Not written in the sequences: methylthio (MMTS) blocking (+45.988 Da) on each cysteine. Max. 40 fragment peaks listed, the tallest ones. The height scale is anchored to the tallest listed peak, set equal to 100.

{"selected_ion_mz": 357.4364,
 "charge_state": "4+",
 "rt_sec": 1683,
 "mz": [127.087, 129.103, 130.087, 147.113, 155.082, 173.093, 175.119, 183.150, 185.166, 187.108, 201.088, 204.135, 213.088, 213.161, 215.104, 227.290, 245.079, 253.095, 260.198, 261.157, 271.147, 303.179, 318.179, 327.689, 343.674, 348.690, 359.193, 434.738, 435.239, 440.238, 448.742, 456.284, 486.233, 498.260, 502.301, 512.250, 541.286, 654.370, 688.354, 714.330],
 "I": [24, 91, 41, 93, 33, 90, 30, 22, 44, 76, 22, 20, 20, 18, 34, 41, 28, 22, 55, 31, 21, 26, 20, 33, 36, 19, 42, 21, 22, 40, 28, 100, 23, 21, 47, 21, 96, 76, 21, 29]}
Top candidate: GPDHGIHPLANGGGK
Confidence: almost certain, 99%
Modifications: none | Elemental formula: C61H95N21O19 | Calculated mass: 1425.7113 Da | Error: +3.6 ppm | Share of listed intensity explained: 33% | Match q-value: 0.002 | Protein match: Oil body-associated protein 1A (OBAP1A, Q9ZVY7) | Species: Arabidopsis thaliana | Precursor neutral mass: 1425.716 Da
Fragment annotation:
147.113,y1
129.103,y1-H2O
187.108,y2-NH3
130.087,y1-NH3
155.082,b2
261.157,y3
714.330,b7
127.087,a2
486.233,y6-NH3
498.260,b10++
318.179,y4
204.135,y2
348.690,y8-NH3++

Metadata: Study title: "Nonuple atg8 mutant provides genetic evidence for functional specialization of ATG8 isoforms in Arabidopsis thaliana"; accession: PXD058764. Sample from Arabidopsis thaliana. Recorded for this sample: strain: Col-0; material: seedlings, 7-day-old; extract: streptavidin pull-down of biotinylated proteins, on-bead trypsin digest. The proteins were cleaved with trypsin. Mass spectrometer Orbitrap Exploris 480, fragmentation HCD.